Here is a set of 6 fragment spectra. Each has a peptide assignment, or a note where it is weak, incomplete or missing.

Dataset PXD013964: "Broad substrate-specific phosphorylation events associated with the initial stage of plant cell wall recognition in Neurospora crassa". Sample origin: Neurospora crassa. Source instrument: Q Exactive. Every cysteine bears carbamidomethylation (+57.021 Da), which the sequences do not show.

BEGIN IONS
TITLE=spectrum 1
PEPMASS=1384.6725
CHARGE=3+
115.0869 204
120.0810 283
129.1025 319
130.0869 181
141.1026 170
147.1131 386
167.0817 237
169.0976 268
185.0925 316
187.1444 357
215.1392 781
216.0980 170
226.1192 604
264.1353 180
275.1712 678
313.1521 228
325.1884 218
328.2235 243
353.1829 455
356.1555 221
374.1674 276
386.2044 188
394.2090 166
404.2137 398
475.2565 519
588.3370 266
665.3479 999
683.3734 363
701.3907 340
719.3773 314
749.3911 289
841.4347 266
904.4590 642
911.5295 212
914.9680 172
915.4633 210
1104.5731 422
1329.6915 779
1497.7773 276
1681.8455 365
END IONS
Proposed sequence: no reliable match

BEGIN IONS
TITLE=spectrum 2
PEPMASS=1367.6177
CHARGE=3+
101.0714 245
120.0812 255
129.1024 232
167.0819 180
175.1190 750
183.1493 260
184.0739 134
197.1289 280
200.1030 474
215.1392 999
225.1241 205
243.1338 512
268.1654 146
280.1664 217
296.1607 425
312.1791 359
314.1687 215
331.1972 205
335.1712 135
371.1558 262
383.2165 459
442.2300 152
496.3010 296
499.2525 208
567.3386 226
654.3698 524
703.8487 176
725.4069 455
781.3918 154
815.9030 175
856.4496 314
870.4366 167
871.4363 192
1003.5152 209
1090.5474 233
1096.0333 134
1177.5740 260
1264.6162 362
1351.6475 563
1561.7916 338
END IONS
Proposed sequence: no reliable match

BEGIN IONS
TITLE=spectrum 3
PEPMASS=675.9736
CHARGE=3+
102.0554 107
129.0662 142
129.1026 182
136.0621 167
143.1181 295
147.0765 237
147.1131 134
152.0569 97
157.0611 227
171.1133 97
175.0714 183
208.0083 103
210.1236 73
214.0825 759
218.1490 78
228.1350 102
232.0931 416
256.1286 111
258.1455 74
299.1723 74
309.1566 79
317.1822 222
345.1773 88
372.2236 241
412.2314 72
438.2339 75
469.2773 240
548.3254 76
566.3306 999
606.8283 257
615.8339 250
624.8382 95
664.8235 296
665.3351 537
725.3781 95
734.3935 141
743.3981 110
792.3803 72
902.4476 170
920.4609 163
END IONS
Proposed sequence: no peptide assigned

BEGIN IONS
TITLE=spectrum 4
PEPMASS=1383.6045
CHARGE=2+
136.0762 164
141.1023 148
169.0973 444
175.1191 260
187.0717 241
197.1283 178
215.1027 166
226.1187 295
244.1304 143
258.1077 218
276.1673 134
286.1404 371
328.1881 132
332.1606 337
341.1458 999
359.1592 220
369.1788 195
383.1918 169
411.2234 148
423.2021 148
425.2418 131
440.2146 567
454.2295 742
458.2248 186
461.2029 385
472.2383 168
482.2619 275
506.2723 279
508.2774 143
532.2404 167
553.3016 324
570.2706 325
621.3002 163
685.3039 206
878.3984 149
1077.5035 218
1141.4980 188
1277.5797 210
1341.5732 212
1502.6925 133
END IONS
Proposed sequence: no confident match

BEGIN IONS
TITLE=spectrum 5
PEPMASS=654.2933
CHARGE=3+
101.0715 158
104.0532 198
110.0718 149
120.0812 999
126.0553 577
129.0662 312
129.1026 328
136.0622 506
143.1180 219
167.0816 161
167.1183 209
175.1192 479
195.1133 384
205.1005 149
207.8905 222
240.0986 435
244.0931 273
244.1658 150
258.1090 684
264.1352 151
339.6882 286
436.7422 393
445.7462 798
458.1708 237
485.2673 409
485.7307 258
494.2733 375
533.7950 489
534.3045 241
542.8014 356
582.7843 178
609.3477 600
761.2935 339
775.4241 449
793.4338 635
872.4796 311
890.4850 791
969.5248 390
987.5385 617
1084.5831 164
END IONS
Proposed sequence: no confident match

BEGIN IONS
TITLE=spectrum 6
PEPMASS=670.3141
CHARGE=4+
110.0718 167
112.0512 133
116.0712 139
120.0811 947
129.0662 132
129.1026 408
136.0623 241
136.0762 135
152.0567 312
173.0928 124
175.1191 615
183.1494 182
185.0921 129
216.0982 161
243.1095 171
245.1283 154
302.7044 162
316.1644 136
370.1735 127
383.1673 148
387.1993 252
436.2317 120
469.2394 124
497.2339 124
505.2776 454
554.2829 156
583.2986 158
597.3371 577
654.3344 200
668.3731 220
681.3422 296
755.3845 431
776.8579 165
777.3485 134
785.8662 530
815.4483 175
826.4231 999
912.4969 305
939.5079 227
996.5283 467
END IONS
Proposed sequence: none found